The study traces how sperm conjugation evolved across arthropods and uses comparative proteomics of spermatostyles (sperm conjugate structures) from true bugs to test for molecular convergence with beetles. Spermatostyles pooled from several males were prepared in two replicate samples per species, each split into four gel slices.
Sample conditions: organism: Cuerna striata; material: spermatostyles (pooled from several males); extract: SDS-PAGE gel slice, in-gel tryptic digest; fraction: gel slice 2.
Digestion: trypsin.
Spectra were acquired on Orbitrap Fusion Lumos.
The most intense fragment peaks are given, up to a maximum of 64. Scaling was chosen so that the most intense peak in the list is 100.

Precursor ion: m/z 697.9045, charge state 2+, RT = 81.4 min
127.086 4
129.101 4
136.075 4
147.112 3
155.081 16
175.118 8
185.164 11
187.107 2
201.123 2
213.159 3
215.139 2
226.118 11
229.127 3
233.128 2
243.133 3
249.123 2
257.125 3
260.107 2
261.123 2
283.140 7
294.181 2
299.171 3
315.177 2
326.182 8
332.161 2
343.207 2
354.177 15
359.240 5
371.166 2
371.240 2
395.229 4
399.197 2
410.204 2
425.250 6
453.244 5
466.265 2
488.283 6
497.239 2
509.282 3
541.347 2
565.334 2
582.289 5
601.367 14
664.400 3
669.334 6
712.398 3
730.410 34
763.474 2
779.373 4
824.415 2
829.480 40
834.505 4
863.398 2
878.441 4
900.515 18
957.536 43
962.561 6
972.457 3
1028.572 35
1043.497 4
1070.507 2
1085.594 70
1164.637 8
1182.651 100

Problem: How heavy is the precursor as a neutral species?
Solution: 1393.794 Da, where the mass equals 2 times (m/z − 1.00728).

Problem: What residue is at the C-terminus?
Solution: R, arginine.

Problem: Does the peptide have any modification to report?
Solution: Nope.

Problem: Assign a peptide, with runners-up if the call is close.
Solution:
#1 LVPGAGAVEIELAR (prob. 99%)

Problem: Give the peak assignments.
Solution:
* 1182.651 = y12
* 1085.594 = y11
* 957.536 = y9
* 829.480 = y7
* 1028.572 = y10
* 730.410 = y6
* 900.515 = y8
* 155.081 = internal PG
* 354.177 = internal PGAGA
* 601.367 = y5
* 226.118 = internal PGA
* 185.164 = a2
* 1164.637 = y12-18
* 175.118 = y1
* 283.140 = internal PGAG
* 488.283 = y4
* 453.244 = internal PGAGAV
* 359.240 = y3
* 127.086 = internal PG-28
* 299.171 = internal AGAV
* 257.125 = internal GAGA
* 213.159 = b2
* 243.133 = internal EI
* 712.398 = y6-18
* 229.127 = y2-17
* 215.139 = internal EI-28

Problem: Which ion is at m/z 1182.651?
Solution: m/z 1182.651 is assigned as y12, that is, the last 12 residues (PGAGAVEIELAR), charge 1+.